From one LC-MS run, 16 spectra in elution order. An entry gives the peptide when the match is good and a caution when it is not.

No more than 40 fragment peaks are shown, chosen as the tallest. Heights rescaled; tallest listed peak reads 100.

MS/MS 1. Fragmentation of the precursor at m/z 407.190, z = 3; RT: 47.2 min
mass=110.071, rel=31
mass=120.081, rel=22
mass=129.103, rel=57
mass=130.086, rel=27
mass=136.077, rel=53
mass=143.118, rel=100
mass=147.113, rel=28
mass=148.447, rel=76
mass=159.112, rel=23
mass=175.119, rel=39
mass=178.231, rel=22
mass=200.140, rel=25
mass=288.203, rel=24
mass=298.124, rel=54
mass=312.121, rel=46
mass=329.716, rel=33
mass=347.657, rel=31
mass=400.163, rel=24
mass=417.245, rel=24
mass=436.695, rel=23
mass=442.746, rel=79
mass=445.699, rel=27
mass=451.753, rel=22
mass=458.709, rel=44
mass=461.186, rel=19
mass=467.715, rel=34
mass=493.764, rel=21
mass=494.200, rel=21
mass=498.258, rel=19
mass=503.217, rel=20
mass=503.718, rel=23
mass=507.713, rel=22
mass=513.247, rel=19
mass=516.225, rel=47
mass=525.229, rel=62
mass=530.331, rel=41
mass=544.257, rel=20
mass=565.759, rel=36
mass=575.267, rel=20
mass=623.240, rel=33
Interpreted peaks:
147.113  y(1)
498.258  y(4)
467.715  y(8)(2+)
525.229  y(9)(2+)
623.240  b(6)
129.103  y(1)-18
130.086  y(1)-17
458.709  y(8)-18(2+)
516.225  y(9)-18(2+)
565.759  y(10)-18(2+)
143.118  a(2)
136.077  Y immonium
Candidate: AVDGIEVYSTK with a calcium ion in place of two protons (+37.947 Da) (unlocalised)
Probability: 90%
Also possible: n/a

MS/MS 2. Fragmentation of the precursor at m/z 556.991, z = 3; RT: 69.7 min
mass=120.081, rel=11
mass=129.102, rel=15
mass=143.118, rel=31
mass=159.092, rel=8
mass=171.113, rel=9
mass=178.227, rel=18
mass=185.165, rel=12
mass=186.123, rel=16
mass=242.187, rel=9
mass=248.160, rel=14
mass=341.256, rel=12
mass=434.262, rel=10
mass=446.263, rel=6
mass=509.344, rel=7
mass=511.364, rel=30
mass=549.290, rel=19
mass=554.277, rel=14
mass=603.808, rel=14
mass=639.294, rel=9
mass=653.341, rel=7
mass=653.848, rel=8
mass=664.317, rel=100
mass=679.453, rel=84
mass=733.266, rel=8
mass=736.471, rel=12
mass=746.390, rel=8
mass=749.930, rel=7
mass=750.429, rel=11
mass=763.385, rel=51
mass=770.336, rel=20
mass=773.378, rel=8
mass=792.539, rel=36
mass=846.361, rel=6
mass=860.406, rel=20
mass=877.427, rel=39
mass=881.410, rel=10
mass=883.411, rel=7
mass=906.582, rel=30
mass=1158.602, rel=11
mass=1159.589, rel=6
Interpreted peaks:
248.160  y(2)
434.262  y(4)
549.290  y(5)
664.317  y(6)
763.385  y(7)
877.427  y(8)
1158.602  y(11)
749.930  y(14)(2+)
171.113  b(2)
511.364  b(5)
679.453  b(7)
792.539  b(8)
906.582  b(9)
129.102  y(1)-18
860.406  y(8)-17
143.118  a(2)
242.187  int. LK
341.256  int. LKV
750.429  y(14)(2+) 13C
Candidate: GILKVPAINVN[+0.9840]DSVTK
Probability: 99%
Also possible: n/a
Elemental formula: C74H129N19O24
Order not shown by the fragments: G1-I2, L3-V5, P6-A7, S13-V14, T15-K16

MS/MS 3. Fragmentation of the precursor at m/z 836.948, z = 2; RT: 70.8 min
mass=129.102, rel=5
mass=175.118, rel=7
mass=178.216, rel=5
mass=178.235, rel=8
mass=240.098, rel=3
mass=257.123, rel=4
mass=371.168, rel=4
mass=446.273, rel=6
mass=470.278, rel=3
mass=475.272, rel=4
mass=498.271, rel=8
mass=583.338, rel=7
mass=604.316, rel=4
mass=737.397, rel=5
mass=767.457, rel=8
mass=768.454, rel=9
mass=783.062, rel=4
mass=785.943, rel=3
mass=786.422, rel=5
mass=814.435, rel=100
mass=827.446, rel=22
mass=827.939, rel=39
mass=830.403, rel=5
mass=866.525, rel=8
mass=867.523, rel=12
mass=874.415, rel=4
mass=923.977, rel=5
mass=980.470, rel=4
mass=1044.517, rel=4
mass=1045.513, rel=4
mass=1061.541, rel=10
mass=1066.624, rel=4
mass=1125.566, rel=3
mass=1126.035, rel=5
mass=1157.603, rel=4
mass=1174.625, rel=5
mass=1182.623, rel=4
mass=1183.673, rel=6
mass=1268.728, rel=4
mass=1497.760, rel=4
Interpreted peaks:
175.118  y(1)
475.272  y(4)
604.316  y(5)
1061.541  y(10)
1174.625  y(11)
737.397  y(13)(2+)
498.271  b(4)
1497.760  b(14)
874.415  y(8)-17
1044.517  y(10)-17
1157.603  y(11)-17
470.278  a(4)
827.446  precursor-18(2+)
827.939  precursor-17(2+)
1045.513  y(10)-17 13C
Candidate: TPLWIGLASEEGSRR as its M+1 isotope
Probability: 90%
Also possible: n/a
Elemental formula: C73H118N22O23
From protein: C-type mannose receptor 2 (Mrc2, Q64449)
Location: 1180-1194
Organism: Mus musculus
Order not shown by the fragments: T1-P2, L3-W4, G6-E10, G12-R14

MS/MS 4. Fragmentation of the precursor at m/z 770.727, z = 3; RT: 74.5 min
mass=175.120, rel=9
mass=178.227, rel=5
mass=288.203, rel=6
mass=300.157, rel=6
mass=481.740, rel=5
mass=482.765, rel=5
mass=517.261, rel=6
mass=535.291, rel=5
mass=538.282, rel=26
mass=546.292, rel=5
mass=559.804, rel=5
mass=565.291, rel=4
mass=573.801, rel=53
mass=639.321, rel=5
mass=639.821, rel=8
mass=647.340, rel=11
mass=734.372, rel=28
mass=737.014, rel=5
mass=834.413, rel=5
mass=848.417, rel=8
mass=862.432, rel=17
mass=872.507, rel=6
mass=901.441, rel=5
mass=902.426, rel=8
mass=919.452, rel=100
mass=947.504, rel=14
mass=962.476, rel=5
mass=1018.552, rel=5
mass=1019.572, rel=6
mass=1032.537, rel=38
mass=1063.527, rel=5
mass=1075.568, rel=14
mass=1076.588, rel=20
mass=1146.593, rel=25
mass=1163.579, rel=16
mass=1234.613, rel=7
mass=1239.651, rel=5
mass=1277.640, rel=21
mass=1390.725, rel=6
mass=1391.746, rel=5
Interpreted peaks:
175.120  y(1)
288.203  y(2)
546.292  y(4)
647.340  y(5)
734.372  y(6)
862.432  y(7)
919.452  y(8)
1032.537  y(9)
1163.579  y(10)
1234.613  y(11)
947.504  b(8)
1075.568  b(9)
538.282  b(9)(2+)
1146.593  b(10)
573.801  b(10)(2+)
1277.640  b(11)
639.321  b(11)(2+)
1390.725  b(12)
901.441  y(8)-18
902.426  y(8)-17
565.291  b(10)-17(2+)
639.821  b(11)(2+) 13C
Candidate: LAQYRSEVQAMLGQSTEELR as its M+1 isotope
Probability: 99%
Also possible: n/a
Elemental formula: C97H161N29O34S
Order not shown by the fragments: L1-V8

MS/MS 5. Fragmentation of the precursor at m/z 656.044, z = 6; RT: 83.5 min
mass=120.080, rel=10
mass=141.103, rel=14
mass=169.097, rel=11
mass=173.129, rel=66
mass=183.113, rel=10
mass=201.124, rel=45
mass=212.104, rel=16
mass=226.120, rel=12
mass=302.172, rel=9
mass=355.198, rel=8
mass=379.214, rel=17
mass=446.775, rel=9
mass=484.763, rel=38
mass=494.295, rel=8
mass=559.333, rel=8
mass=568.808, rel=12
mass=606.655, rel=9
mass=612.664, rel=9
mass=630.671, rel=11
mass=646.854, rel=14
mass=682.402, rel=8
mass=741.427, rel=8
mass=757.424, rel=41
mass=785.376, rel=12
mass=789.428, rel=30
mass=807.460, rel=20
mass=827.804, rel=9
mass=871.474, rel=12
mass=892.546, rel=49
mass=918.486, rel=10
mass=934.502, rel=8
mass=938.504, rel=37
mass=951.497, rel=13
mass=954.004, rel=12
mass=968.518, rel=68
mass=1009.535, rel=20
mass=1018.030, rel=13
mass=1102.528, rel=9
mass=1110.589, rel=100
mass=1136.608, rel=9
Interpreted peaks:
682.402  y(5)
892.546  y(7)
446.775  y(7)(2+)
559.333  y(9)(2+)
789.428  b(7)-18
201.124  a(2)
302.172  a(3)
120.080  F immonium
Candidate: EVTLHLNPISSVHIHHKPVVFLLNSPQPLVWHLK as its M+2 isotope
Probability: 60%
Also possible: n/a

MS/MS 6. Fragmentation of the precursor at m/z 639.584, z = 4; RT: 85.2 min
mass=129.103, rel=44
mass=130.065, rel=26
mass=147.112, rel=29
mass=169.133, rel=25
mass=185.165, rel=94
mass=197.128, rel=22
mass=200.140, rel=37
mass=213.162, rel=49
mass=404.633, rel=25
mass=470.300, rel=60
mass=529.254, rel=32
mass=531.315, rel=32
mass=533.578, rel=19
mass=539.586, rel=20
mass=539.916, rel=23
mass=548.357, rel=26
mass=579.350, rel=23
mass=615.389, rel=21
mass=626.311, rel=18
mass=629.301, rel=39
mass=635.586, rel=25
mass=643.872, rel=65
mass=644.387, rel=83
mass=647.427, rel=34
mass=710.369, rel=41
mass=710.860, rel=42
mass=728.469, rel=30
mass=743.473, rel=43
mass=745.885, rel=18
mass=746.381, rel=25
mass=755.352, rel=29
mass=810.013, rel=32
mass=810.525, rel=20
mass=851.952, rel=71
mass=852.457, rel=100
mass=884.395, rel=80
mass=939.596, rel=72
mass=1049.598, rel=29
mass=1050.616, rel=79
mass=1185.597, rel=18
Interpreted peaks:
147.112  y(1)
531.315  y(5)
644.387  y(6)
743.473  y(7)
939.596  y(9)
470.300  y(9)(2+)
810.013  y(15)(2+)
529.254  b(4)
626.311  b(5)
755.352  b(6)
539.586  b(13)(3+)
129.103  y(1)-18
1050.616  y(10)-18
539.916  b(13)(3+) 13C
Candidate: AWRDPEEPVLLKEPVVLALAEK and an iron(III) ion in place of three protons (+52.911 Da), position not fixed by the fragments
Probability: 40%
Also possible: n/a

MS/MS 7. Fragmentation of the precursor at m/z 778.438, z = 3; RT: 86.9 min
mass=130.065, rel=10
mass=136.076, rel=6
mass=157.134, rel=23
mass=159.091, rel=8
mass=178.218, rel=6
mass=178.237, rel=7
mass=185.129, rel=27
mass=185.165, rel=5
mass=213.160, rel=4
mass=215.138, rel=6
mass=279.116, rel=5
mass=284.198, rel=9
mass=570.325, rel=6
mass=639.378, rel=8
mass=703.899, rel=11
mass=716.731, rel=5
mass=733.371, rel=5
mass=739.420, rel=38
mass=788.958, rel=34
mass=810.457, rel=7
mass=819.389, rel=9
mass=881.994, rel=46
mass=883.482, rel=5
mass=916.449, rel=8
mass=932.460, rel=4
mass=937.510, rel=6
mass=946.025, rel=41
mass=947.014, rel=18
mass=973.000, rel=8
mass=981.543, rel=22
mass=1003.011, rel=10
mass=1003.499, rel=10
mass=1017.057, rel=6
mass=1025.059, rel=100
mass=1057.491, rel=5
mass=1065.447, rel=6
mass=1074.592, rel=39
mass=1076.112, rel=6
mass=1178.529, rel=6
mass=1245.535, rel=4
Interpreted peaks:
639.378  y(12)(2+)
703.899  y(13)(2+)
739.420  y(14)(2+)
788.958  y(15)(2+)
946.025  y(17)(2+)
981.543  y(18)(2+)
1025.059  y(19)(2+)
1074.592  y(20)(2+)
716.731  y(20)(3+)
185.129  b(2)
284.198  b(3)
570.325  b(6)
881.994  b(17)(2+)
157.134  a(2)
185.165  int. LV-28
213.160  int. LV
159.091  W immonium
Candidate: ALVSAQWVAEALRAPQAGQPLR as its M+1 isotope
Probability: 99%
Also possible: n/a
Elemental formula: C104H170N32O29
Order not shown by the fragments: A1-L2, A11-A17, G18-R22

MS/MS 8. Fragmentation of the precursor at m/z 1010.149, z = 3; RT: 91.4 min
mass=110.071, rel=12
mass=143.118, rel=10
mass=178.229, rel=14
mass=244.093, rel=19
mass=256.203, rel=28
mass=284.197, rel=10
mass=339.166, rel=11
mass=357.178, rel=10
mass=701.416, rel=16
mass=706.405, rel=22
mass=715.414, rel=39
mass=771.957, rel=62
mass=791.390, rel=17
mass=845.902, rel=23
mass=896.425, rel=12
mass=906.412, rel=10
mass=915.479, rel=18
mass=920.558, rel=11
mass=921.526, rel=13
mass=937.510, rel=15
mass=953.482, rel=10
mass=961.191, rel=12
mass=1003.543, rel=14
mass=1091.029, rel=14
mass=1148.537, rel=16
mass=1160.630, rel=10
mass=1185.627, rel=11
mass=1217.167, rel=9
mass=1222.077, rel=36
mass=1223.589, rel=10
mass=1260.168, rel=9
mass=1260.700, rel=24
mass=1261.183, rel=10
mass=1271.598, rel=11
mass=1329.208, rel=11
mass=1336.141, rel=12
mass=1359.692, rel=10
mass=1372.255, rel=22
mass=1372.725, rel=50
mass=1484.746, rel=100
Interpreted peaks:
791.390  y(7)
906.412  y(8)
845.902  y(15)(2+)
896.425  y(16)(2+)
1091.029  y(19)(2+)
1148.537  y(20)(2+)
1222.077  y(21)(2+)
1271.598  y(22)(2+)
244.093  b(2)
357.178  b(3)
339.166  b(3)-18
Candidate: ENIQVFDFELTPEDMKAIDGLNSNMR as its M+2 isotope
Probability: 85%
Also possible: n/a
Elemental formula: C130H204N34O45S2
Order not shown by the fragments: E1-N2, F8-L10, P12-I18, G20-R26

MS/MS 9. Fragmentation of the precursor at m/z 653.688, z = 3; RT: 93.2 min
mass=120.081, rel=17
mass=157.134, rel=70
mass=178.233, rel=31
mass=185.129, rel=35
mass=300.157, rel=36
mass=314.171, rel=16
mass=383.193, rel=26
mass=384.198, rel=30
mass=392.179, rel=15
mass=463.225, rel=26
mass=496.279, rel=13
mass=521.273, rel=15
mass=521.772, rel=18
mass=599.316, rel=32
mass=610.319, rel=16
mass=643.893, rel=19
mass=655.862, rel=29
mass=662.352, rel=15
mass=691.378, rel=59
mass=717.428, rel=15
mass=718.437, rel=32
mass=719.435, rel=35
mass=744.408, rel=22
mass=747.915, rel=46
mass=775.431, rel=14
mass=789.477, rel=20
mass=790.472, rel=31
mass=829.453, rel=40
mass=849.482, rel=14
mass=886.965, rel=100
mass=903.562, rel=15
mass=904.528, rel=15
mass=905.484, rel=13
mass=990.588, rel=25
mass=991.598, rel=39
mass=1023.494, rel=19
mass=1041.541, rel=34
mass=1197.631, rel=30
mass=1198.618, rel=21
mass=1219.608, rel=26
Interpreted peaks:
662.352  y(6)
775.431  y(7)
1041.541  y(9)
521.273  y(9)(2+)
1197.631  y(11)
599.316  y(11)(2+)
655.862  y(12)(2+)
691.378  y(13)(2+)
747.915  y(14)(2+)
829.453  y(15)(2+)
886.965  y(16)(2+)
185.129  b(2)
300.157  b(3)
463.225  b(4)
157.134  a(2)
314.171  int. ELA
521.772  y(9)(2+) 13C
Candidate: ALDYLAIGVHELASISER as its M+2 isotope
Probability: 99%
Also possible: n/a
Elemental formula: C87H141N23O28
Order not shown by the fragments: A1-L2, G8-V9, H10-E11, A13-R18

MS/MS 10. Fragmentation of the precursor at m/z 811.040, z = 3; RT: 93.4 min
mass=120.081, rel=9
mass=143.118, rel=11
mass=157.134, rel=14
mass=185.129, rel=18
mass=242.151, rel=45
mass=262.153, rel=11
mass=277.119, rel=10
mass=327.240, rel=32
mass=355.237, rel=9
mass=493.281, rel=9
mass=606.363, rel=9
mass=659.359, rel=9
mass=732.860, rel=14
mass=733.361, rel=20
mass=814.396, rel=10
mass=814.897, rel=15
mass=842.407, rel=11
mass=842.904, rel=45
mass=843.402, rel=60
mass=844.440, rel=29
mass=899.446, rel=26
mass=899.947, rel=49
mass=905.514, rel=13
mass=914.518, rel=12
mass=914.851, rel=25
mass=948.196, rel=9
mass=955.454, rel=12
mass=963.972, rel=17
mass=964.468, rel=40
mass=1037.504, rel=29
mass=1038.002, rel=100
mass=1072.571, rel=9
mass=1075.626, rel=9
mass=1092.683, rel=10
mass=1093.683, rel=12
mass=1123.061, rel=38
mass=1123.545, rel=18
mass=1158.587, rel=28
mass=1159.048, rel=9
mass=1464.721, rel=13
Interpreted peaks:
493.281  y(4)
606.363  y(5)
905.514  y(8)
1075.626  y(10)
120.081  F immonium
Candidate: FC[+57.0215]LEGMEESGSEGLDALIFAQK
Probability: 60%
Also possible: n/a

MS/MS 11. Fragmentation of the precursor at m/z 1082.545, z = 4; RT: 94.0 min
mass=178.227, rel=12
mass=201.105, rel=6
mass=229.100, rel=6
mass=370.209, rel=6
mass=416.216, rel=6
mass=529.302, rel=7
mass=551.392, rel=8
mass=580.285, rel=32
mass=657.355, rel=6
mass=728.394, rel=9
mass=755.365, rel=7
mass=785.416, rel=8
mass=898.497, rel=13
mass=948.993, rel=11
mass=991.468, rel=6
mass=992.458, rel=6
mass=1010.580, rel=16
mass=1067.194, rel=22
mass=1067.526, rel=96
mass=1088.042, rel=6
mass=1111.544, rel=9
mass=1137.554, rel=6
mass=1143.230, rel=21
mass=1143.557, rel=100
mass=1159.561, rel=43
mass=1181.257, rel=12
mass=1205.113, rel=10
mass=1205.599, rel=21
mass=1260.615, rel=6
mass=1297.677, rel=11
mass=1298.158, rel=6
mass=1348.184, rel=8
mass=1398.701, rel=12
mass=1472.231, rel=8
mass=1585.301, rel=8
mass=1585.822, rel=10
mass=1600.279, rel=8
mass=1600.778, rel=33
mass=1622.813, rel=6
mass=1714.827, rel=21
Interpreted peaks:
1010.580  y(9)
948.993  y(16)(2+)
1088.042  y(18)(2+)
1205.113  y(20)(2+)
1600.279  y(27)(2+)
1067.194  y(27)(3+)
1143.230  y(29)(3+)
529.302  b(6)
657.355  b(7)
728.394  b(8)
785.416  b(9)
898.497  b(10)
1714.827  b(17)-18
370.209  int. QAGI
1067.526  y(27)(3+) 13C
1143.557  y(29)(3+) 13C
1600.778  y(27)(2+) 13C
Candidate: AISTGVQAGIPMPC[+57.0215]FTTALSFYDGYRHEMLPANLIQAQR as its M+2 isotope
Probability: 90%
Also possible: n/a
Elemental formula: C192H298N52O56S3
Order not shown by the fragments: A1-V6, P11-M12, P13-L19, S20-F21, Y22-D23, G24-L30, P31-R39

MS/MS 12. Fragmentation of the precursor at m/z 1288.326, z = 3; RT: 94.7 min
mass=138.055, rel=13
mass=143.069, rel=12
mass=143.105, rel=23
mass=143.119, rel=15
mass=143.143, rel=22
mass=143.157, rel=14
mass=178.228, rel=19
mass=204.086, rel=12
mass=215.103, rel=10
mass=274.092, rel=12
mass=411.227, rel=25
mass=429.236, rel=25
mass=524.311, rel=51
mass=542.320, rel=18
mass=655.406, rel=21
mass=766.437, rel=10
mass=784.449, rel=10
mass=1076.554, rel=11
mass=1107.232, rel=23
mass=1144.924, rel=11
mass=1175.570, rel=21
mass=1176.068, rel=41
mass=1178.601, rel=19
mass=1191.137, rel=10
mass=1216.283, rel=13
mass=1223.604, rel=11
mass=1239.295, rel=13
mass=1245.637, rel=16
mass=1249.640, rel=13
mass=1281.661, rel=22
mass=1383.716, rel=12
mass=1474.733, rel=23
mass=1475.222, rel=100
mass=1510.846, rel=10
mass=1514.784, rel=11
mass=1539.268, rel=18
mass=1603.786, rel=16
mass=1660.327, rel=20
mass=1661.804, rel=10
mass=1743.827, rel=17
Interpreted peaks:
1076.554  y(8)
1223.604  y(9)
1176.068  y(20)(2+)
1475.222  y(26)(2+)
1539.268  y(27)(2+)
1603.786  y(28)(2+)
1660.327  y(29)(2+)
1178.601  y(31)(3+)
215.103  b(2)
429.236  b(4)
542.320  b(5)
655.406  b(6)
784.449  b(7)
1510.846  b(14)
411.227  b(4)-18
524.311  b(5)-18
766.437  b(7)-18
1281.661  precursor-18(3+)
Candidate: DVLTIIEKPTGSKQPAGC[+57.0215]LEN[+0.9840]QVSAFLEEIC[+57.0215]REK as its M+2 isotope
Probability: 70%
Also possible: DVLTIIEKPTGSKQPAGC[+57.0215]LENQ[+0.9840]VSAFLEEIC[+57.0215]REK as its M+2 isotope [20%]

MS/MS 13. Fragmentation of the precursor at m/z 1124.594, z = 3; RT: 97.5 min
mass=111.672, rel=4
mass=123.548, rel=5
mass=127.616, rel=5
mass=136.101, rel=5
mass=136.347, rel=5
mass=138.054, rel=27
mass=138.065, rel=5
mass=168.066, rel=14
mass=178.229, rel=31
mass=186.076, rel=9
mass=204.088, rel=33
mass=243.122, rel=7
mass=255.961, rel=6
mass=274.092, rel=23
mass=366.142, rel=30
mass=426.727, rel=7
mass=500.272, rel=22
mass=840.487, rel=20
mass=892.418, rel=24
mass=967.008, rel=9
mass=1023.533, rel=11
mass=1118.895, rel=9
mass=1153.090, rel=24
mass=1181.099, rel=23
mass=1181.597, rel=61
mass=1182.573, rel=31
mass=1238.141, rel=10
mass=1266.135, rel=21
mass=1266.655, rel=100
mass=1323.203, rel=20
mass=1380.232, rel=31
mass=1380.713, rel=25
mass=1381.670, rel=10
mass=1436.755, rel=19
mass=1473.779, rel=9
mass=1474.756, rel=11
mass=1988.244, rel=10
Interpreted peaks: none made
Candidate: no reliable match

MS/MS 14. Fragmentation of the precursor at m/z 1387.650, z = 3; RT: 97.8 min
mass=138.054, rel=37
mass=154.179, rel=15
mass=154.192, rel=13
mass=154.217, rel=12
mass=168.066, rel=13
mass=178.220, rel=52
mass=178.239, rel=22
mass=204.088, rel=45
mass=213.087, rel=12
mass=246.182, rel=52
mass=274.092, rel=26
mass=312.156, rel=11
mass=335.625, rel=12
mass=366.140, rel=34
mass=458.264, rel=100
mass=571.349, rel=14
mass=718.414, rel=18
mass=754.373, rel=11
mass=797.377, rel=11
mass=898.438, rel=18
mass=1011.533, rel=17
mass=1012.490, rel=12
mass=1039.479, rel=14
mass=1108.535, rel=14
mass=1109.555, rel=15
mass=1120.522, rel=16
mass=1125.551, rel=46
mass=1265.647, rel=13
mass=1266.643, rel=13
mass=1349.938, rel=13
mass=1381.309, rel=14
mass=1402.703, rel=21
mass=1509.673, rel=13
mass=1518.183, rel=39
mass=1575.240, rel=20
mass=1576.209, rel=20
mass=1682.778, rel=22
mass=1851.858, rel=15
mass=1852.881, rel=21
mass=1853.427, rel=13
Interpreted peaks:
246.182  y(2)
458.264  y(4)
571.349  y(5)
718.414  y(6)
1109.555  y(9)
1265.647  y(11)
1402.703  y(12)
1120.522  y(19)(2+)
1518.183  y(26)(2+)
1575.240  y(27)(2+)
797.377  b(7)
898.438  b(8)
1011.533  b(9)
1125.551  b(10)
1851.858  b(32)(2+)
1509.673  y(26)-17(2+)
1108.535  b(10)-17
1381.309  precursor-18(3+)
213.087  int. PD
312.156  int. PDV
1266.643  y(11) 13C
Candidate: IPDPSTWTLNPDASYVYYC[+57.0215]ANETVHGVEFDFIPDVK as its M+1 isotope
Probability: 85%
Also possible: n/a
Elemental formula: C191H271N43O60S
Order not shown by the fragments: I1-W7, P11-Y17, Y18-V24, G26-V27, E28-D30, P33-D34, V35-K36

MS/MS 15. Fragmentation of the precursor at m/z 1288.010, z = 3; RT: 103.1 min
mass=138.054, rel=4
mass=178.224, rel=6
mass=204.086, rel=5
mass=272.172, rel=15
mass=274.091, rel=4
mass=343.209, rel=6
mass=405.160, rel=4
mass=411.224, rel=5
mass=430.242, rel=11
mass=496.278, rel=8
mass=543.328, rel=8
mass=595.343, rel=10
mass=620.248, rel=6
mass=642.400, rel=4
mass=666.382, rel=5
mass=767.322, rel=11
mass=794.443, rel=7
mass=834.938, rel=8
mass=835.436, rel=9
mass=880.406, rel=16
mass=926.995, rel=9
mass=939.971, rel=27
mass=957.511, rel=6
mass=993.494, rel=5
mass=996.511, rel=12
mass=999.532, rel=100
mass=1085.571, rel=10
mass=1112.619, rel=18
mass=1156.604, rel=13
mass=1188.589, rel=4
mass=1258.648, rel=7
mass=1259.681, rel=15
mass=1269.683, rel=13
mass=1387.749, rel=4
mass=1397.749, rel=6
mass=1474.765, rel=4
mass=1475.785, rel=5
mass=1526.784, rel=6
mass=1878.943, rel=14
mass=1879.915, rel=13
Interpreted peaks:
272.172  y(2)
343.209  y(3)
430.242  y(4)
543.328  y(5)
642.400  y(6)
999.532  y(9)
1112.619  y(10)
1259.681  y(11)
1387.749  y(12)
1474.765  y(13)
496.278  b(5)
595.343  b(6)
666.382  b(7)
794.443  b(8)
957.511  b(9)
1085.571  b(10)
1156.604  b(11)
1269.683  b(12)
1397.749  b(14)
1526.784  b(15)
1258.648  y(22)-18(2+)
411.224  int. PDVV
Candidate: ALPDVVAQYQALGAELNVLP[+15.9949]FC[+57.0215]SQFIPMEVISAPR as its M+2 isotope
Probability: 99%
Also possible: n/a
Elemental formula: C175H275N43O51S2
Order not shown by the fragments: A1-V5, G13-A14, L16-C22, P27-E29, P34-R35

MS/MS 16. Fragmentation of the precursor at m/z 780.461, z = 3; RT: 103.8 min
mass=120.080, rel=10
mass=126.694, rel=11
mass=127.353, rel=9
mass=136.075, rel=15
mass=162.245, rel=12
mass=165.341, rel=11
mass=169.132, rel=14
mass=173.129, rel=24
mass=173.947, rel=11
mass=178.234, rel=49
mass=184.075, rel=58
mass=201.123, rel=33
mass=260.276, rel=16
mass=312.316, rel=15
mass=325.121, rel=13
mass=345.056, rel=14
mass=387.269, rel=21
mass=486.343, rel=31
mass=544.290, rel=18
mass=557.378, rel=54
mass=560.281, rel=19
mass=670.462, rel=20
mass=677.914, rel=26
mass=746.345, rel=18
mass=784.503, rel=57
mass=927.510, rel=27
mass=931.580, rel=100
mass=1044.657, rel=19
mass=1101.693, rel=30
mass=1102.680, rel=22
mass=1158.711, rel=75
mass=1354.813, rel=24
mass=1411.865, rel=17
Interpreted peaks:
387.269  y(3)
486.343  y(4)
557.378  y(5)
670.462  y(6)
784.503  y(7)
931.580  y(8)
1044.657  y(9)
1101.693  y(10)
1158.711  y(11)
1354.813  y(13)
677.914  y(13)(2+)
1411.865  y(14)
201.123  b(2)
544.290  b(5)
927.510  b(9)
173.129  a(2)
120.080  F immonium
Candidate: SLITEAAQLGPVGGIFNLAVVLR as its M+1 isotope
Probability: 99%
Also possible: n/a
Elemental formula: C107H180N28O30
Order not shown by the fragments: S1-L2, I3-E5, A6-L9, P11-V12, V21-R23

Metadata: Protease for the digest: trypsin. Spectra were acquired by HCD fragmentation; the instrument was Orbitrap Fusion Lumos.